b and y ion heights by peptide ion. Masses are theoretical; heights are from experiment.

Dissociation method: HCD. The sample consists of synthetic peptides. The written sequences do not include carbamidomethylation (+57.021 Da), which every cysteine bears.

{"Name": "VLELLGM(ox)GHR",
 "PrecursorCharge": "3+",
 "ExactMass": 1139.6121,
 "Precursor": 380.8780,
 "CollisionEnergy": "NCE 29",
 "mz_array": [175.119,213.160,258.621,287.132,312.178,342.202,343.674,369.199,400.216,464.737,516.235,521.279,573.256,686.340,799.424,928.467],
 "intensity_array": [30,23,7,25,14,4,30,37,14,3,18,3,100,58,17,2],
 "ion": ["y(1)","b(2)","y(4)^2","y(5)^2","y(2)","b(3)","y(6)^2","y(3)","y(7)^2","y(8)^2","y(4)","y(9)^2","y(5)","y(6)","y(7)","y(8)"]}

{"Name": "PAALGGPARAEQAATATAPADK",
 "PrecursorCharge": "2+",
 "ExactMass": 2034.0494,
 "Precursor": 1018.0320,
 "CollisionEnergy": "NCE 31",
 "mz_array": [169.097,240.134,262.140,430.230,501.267,602.314,631.336,673.352,681.860,774.399,1261.665,1433.750,1534.797,1605.834],
 "intensity_array": [9,10,15,100,24,10,10,8,14,9,13,9,15,71],
 "ion": ["b(2)","b(3)","y(2)","y(4)","y(5)","y(6)","b(14)^2","y(7)","b(15)^2","y(8)","b(14)","b(16)","b(17)","b(18)"]}

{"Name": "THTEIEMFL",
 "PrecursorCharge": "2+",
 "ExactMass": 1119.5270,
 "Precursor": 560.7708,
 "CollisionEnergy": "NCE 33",
 "mz_array": [132.102,239.114,279.170,340.162,469.204,510.247,582.288,711.331,842.371,989.440],
 "intensity_array": [33,25,42,13,25,4,25,100,44,5],
 "ion": ["y(1)","b(2)","y(2)","b(3)","b(4)","y(8)^2","b(5)","b(6)","b(7)","b(8)"]}

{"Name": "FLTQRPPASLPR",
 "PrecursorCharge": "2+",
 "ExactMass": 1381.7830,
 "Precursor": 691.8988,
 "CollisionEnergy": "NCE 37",
 "mz_array": [175.119,261.160,272.172,362.207,369.219,385.256,499.775,511.299,561.823,618.365,640.378,646.367,737.430,911.510,998.542,1111.626],
 "intensity_array": [41,59,21,5,10,4,4,6,4,15,13,47,100,5,16,16],
 "ion": ["y(1)","b(2)","y(2)","b(3)","y(7)^2","y(3)","b(9)^2","y(9)^2","y(10)^2","y(11)^2","y(6)","b(5)","y(7)","b(8)","b(9)","b(10)"]}

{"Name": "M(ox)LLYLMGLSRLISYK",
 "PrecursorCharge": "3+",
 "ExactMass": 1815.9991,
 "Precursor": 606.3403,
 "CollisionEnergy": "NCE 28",
 "mz_array": [147.113,261.127,310.176,374.211,390.242,397.208,433.758,490.300,510.292,518.811,537.274,584.331,597.822,640.873,722.405,778.947,781.399,835.489,866.509,979.594,1036.615,1167.655,1280.740],
 "intensity_array": [5,27,3,23,2,5,1,1,1,7,2,23,2,28,85,100,1,13,2,1,3,2,1],
 "ion": ["y(1)","b(2)","y(2)","b(3)","y(6)^2","y(3)","y(7)^2","y(8)^2","y(4)","y(9)^2","b(4)","y(10)^2","b(10)^2","y(11)^2","y(12)^2","y(13)^2","b(6)","y(14)^2","y(7)","y(8)","y(9)","y(10)","y(11)"]}

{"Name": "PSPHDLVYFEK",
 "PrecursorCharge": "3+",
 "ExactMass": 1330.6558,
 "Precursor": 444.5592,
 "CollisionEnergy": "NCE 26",
 "mz_array": [147.113,185.092,210.106,267.619,276.155,293.647,324.161,373.695,419.204,423.224,455.227,525.766,534.231,574.293,586.287,617.809,647.315,685.356,746.383,798.440,909.446,913.467],
 "intensity_array": [43,21,26,100,17,9,84,27,7,32,12,57,29,72,87,51,25,59,19,23,7,23],
 "ion": ["y(1)","b(2)","b(4)^2","b(5)^2","y(2)","y(4)^2","b(6)^2","b(7)^2","b(4)","y(3)","b(8)^2","y(8)^2","b(5)","y(9)^2","y(4)","y(10)^2","b(6)","y(5)","b(7)","y(6)","b(8)","y(7)"]}

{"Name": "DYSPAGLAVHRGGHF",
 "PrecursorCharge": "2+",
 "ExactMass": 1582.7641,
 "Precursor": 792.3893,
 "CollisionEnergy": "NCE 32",
 "mz_array": [279.098,303.145,366.130,417.188,525.783,561.302,573.289,591.241,609.828,653.344,709.850,710.348,734.876,775.362,809.417,880.454,993.538,1050.559,1121.596,1218.649,1305.681],
 "intensity_array": [33,8,9,7,24,10,12,5,100,34,15,46,13,7,32,56,13,25,18,38,5],
 "ion": ["b(2)","y(2)","b(3)","y(4)","y(10)^2","y(11)^2","y(5)","b(6)","y(12)^2","y(13)^2","b(14)^2","y(6)","y(14)^2","b(8)","y(7)","y(8)","y(9)","y(10)","y(11)","y(12)","y(13)"]}

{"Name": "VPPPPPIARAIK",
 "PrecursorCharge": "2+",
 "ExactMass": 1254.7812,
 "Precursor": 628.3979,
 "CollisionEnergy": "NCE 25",
 "mz_array": [147.113,197.128,260.197,294.181,391.234,433.285,481.811,530.337,578.864,768.509,865.562,962.615,1059.667],
 "intensity_array": [4,38,1,6,1,9,19,100,99,1,7,16,68],
 "ion": ["y(1)","b(2)","y(2)","b(3)","b(4)","y(8)^2","y(9)^2","y(10)^2","y(11)^2","y(7)","y(8)","y(9)","y(10)"]}

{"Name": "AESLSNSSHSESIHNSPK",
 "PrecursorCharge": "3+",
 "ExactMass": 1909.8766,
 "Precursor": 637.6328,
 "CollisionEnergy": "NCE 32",
 "mz_array": [147.113,201.087,244.166,288.119,582.299,655.310,712.332,755.848,812.390,855.906,998.490,1135.549],
 "intensity_array": [6,33,24,12,7,8,8,72,24,100,9,7],
 "ion": ["y(1)","b(2)","y(2)","b(3)","y(5)","y(12)^2","y(13)^2","y(14)^2","y(15)^2","y(16)^2","y(9)","y(10)"]}

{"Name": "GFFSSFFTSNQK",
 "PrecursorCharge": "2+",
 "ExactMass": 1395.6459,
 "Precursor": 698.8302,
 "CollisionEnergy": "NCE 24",
 "mz_array": [147.113,205.097,352.166,389.214,439.198,476.246,577.294,596.785,724.362,871.431,958.463,1045.495,1192.563],
 "intensity_array": [37,37,39,20,19,39,35,38,81,70,52,100,24],
 "ion": ["y(1)","b(2)","b(3)","y(3)","b(4)","y(4)","y(5)","y(10)^2","y(6)","y(7)","y(8)","y(9)","y(10)"]}

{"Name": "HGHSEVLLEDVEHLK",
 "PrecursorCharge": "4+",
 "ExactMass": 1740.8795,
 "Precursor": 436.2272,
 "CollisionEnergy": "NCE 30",
 "mz_array": [147.113,166.577,195.088,210.093,260.197,274.614,313.187,324.148,332.147,370.701,380.690,397.256,419.179,437.233,491.764,501.754,526.298,548.221,548.306,559.267,625.367,647.290,740.394,760.374,774.407,869.436,873.458,982.520],
 "intensity_array": [38,6,8,9,24,55,27,95,24,10,100,34,7,36,21,18,73,38,21,21,29,89,58,70,9,34,7,20],
 "ion": ["y(1)","b(3)^2","b(2)","b(4)^2","y(2)","b(5)^2","y(5)^2","b(6)^2","b(3)","y(6)^2","b(7)^2","y(3)","b(4)","b(8)^2","y(8)^2","b(9)^2","y(4)","b(5)","y(9)^2","b(10)^2","y(5)","b(6)","y(6)","b(7)","y(13)^2","y(7)","b(8)","y(8)"]}

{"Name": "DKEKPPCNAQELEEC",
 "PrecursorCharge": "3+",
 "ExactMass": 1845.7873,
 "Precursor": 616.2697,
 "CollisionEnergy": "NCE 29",
 "mz_array": [179.048,244.129,308.091,373.172,437.134,501.267,520.745,550.218,584.774,649.296,695.372,705.838,770.359,834.880,855.403,969.446,1040.483,1168.542,1297.584],
 "intensity_array": [100,5,15,10,2,12,3,1,11,29,1,18,21,14,2,1,8,7,3],
 "ion": ["y(1)","b(2)","y(2)","b(3)","y(3)","b(4)","b(9)^2","y(4)","b(10)^2","b(11)^2","b(6)","b(12)^2","b(13)^2","b(14)^2","b(7)","b(8)","b(9)","b(10)","b(11)"]}

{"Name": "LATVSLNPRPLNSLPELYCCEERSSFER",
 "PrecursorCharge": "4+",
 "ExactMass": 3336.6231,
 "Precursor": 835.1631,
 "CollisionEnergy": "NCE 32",
 "mz_array": [175.119,185.128,226.119,286.176,391.201,455.723,525.309,600.259,621.266,680.274,761.806,818.348,880.416,882.869,918.431,931.396,956.125,985.136,987.938,1018.159,1051.841,1075.520,1193.544],
 "intensity_array": [46,66,7,32,8,9,4,5,7,5,7,23,68,11,47,96,29,100,7,38,50,24,12],
 "ion": ["y(1)","b(2)","y(3)^2","b(3)","y(6)^2","y(7)^2","b(10)^2","y(9)^2","y(14)^3","y(10)^2","y(11)^2","y(12)^2","y(21)^3","y(13)^2","y(22)^3","y(14)^2","y(23)^3","y(24)^3","y(15)^2","y(25)^3","y(26)^3","y(27)^3","y(19)^2"]}